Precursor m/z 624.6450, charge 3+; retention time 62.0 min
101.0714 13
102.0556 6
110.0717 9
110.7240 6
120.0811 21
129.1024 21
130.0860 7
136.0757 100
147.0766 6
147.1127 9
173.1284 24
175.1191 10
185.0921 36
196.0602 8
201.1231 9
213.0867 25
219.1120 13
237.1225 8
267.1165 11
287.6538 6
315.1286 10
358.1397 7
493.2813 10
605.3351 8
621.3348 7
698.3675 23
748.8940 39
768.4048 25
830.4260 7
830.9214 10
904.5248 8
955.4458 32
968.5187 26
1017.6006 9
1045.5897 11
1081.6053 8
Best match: DPYTGEQISLFQAM[Oxidation]KK
Match probability: 99%
Mods: oxidation on M14
Source protein: Plectin (Plec, Q9QXS1)
Protein positions: 2923-2938
Protein's organism: Mus musculus
Order not shown by the fragments: D1-P2, G5-E6, S9-L10, A13-K15
Assigned peaks:
101.07  imm(Q)
102.06  imm(E)
120.08  imm(F)
129.10  y1-H2O
130.09  y1-NH3
136.08  imm(Y)
147.11  y1
173.13  internal IS-CO
185.09  a2
201.12  internal IS
213.09  b2
315.13  internal GEQ
358.14  b3-H2O
493.28  y4
605.34  y10 2+
621.33  y5
698.37  y12 2+
748.89  y13 2+
768.40  y6
830.43  y14 2+
830.92  y14 2+ isotope
904.52  y8-CH4SO
968.52  y8
1017.60  y9-CH4SO
1081.61  y9

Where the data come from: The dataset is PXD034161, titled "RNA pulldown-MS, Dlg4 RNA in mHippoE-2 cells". The sample was sourced from Mus musculus. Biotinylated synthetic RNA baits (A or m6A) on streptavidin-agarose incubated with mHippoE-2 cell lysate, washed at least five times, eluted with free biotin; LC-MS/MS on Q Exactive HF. Cleavage enzyme: trypsin. Source instrument: Q Exactive HF.